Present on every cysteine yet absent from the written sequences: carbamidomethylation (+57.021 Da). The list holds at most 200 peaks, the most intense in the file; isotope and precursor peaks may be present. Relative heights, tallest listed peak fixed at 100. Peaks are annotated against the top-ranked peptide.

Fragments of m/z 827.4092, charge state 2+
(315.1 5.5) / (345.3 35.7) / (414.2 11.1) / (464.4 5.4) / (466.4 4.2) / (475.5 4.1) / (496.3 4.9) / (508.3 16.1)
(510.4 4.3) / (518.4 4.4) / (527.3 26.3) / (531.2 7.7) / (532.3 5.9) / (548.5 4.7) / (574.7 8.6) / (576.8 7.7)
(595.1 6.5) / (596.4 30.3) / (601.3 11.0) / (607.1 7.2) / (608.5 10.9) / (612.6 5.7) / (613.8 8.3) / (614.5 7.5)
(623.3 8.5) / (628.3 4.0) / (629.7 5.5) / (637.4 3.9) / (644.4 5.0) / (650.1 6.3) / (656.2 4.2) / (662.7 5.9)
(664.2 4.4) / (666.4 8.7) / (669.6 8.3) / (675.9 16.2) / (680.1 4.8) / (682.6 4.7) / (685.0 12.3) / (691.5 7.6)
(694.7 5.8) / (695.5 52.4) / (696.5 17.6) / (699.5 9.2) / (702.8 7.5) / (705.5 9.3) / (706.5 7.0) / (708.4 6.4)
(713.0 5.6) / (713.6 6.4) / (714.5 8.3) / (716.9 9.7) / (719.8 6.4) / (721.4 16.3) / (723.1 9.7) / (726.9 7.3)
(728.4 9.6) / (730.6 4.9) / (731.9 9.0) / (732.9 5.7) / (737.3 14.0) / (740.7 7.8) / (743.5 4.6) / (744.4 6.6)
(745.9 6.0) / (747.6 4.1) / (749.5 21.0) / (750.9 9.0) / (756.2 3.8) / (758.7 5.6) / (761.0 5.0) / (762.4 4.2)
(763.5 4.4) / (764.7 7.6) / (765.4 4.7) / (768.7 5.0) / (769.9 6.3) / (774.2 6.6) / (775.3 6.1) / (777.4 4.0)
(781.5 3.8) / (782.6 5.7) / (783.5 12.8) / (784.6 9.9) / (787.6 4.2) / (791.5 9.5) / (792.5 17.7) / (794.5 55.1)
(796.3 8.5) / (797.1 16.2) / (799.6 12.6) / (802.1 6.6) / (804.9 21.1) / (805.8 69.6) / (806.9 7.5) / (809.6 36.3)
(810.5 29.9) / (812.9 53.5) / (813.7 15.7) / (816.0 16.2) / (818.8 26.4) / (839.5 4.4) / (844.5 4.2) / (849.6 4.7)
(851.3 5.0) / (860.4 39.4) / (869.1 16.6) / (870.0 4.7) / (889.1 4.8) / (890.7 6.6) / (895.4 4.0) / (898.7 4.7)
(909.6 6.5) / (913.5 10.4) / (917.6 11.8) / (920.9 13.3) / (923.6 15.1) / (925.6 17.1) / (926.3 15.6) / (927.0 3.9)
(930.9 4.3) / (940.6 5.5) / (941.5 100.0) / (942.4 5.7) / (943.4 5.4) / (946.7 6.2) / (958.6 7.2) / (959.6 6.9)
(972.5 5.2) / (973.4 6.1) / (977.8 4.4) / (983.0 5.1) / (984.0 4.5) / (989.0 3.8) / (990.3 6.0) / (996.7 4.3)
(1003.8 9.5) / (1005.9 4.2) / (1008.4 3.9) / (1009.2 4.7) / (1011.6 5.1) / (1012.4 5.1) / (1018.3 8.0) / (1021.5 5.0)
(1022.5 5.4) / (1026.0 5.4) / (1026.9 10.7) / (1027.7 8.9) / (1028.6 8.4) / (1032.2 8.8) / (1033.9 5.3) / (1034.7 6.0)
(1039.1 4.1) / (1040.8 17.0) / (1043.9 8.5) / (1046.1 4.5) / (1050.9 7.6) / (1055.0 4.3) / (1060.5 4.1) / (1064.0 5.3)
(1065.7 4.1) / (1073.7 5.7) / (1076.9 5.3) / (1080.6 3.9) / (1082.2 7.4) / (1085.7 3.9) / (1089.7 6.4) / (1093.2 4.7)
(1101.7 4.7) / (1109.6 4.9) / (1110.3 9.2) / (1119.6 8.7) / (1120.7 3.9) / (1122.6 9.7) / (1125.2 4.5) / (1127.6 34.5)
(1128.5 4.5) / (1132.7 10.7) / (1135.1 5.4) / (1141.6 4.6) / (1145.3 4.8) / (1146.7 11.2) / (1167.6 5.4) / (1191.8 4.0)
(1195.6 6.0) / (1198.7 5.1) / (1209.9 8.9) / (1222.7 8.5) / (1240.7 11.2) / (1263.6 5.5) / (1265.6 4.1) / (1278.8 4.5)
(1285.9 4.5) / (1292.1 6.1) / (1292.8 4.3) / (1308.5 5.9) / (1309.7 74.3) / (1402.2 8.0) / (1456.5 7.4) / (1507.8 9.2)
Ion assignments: 345.3 -> y3, 508.3 -> y4, 623.3 -> y5, 737.3 -> y6, 794.5 -> y7, 941.5 -> y8, 1127.6 -> y10, 1240.7 -> y11, 685.0 -> y12(2+), 749.5 -> y13(2+), 414.2 -> b3, 527.3 -> b4, 614.5 -> b5, 860.4 -> b7, 917.6 -> b8, 1146.7 -> b10, 1309.7 -> b11, 1507.8 -> b13, 777.4 -> y7-17, 1022.5 -> y9-18, 1109.6 -> y10-18, 1222.7 -> y11-18, 510.4 -> b4-17, 596.4 -> b5-18, 695.5 -> b6-18, 696.5 -> b6-18 13C, 942.4 -> y8 13C, 1128.5 -> y10 13C
Leading candidate: (+43.01)-LEQLSVFGNDYPTK - 90%
Mass error: -0.5 ppm
Bond coverage: 12 of 13
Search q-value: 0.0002
Source protein: UDP-glucose 4-epimerase (galE, P55180)
Protein positions: 211-224
Species: Bacillus subtilis
Measured neutral mass: 1652.804 Da

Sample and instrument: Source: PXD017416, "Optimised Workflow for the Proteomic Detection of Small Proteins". The origin of the sample is Bacillus subtilis subsp. subtilis str. 168. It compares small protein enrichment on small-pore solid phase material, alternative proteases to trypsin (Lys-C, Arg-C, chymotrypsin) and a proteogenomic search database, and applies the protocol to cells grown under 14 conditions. Experimental condition: strain: 168 trp+; material: cells; extract: Lys-C digest; method: LTQ Orbitrap Elite, CID. The protease here was trypsin. Ions fragmented via CID. Fragment m/z values are accurate only to about 0.5.